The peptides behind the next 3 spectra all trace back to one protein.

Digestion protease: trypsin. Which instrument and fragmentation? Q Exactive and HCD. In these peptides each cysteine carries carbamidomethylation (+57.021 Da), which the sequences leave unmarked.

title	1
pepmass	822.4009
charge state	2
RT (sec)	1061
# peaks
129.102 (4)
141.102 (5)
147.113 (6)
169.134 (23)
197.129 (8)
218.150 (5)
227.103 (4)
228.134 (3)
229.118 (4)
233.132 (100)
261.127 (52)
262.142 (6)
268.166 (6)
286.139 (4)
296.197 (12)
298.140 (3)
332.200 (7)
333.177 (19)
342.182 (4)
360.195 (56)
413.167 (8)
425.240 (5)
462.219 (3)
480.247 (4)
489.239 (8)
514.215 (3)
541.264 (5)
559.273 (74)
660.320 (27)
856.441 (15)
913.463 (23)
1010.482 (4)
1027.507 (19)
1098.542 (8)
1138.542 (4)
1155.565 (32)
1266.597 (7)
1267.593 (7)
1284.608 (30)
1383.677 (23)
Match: M(+15.99)IVEGANGPVTPEADK
How sure: firm, 99%
Lower-ranked matches: nothing close
Matched peaks:
y1-H2O	129.10
y1	147.11
b2-CH4SO	197.13
internal PE	227.10
internal VE	229.12
a2	233.13
b2	261.13
y2	262.14
internal VEG	286.14
b3-CH4SO	296.20
internal PEA	298.14
a3	332.20
y3	333.18
b3-H2O	342.18
b3	360.20
internal PEAD	413.17
b4-CH4SO	425.24
y4	462.22
b4	489.24
y5-H2O	541.26
y5	559.27
y6	660.32
y8	856.44
y9	913.46
y10-NH3	1010.48
y10	1027.51
y11	1098.54
y12-NH3	1138.54
y12	1155.57
y13-H2O	1266.60
y13-H2O isotope	1267.59
y13	1284.61
y14	1383.68

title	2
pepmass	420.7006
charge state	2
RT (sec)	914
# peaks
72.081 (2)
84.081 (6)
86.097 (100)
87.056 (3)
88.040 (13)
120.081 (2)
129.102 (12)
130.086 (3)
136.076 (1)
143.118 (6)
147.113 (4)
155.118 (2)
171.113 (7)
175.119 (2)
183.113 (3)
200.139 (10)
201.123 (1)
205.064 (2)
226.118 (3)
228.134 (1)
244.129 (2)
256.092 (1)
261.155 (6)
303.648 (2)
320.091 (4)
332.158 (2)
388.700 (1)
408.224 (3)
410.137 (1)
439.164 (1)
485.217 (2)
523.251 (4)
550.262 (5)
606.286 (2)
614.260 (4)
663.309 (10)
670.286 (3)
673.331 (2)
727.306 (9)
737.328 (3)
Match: LGM(+15.99)DFNK
How sure: firm, 99%
Lower-ranked matches: nothing close
Matched peaks:
K-NH3 immonium	84.08
L/I immonium	86.10
N immonium	87.06
D immonium	88.04
F immonium	120.08
y1-H2O	129.10
y1-NH3	130.09
a2	143.12
y1	147.11
b2	171.11
internal GM(+15.99)	205.06
y2-NH3	244.13
y2	261.16
internal GM(+15.99)D	320.09
p-CH4SO++	388.70
y3	408.22
internal M(+15.99)DF	410.14
y4	523.25
y5-CH4SO	606.29
y6-CH4SO	663.31
y5	670.29
y6	727.31

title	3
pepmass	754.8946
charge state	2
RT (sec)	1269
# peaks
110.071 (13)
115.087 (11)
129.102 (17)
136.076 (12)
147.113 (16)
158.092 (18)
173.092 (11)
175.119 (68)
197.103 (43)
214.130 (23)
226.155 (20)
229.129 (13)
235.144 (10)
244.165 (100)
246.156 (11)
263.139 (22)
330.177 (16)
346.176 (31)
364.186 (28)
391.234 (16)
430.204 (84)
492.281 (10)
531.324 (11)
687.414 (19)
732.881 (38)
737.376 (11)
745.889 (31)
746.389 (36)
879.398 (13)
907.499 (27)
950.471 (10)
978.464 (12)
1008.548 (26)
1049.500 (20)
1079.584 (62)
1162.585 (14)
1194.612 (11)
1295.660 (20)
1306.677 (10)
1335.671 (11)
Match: GRTDATGYGVALTAR
How sure: firm, 99%
Lower-ranked matches: nothing close
Matched peaks:
Y immonium	136.08
y1-NH3	158.09
internal AT	173.09
y1	175.12
b2-NH3	197.10
b2	214.13
y2-NH3	229.13
y2	246.16
y3-NH3	330.18
b4	430.20
y5	531.32
y7	687.41
p-H2O++	745.89
p-H2O++ isotope	746.39
b9	879.40
y9	907.50
a10	950.47
b10	978.46
y10	1008.55
b11	1049.50
y11	1079.58
b12	1162.59
y12	1194.61
y13	1295.66

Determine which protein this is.
Glutamate dehydrogenase (COPRO5265_0158, B5Y6Y1, Coprothermobacter proteolyticus).

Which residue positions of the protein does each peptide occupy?
GRTDATGYGVALTAR (186-200), LGMDFNK (206-212), MIVEGANGPVTPEADK (312-327).

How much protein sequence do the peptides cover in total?
Covered residues: 38/416 (9%).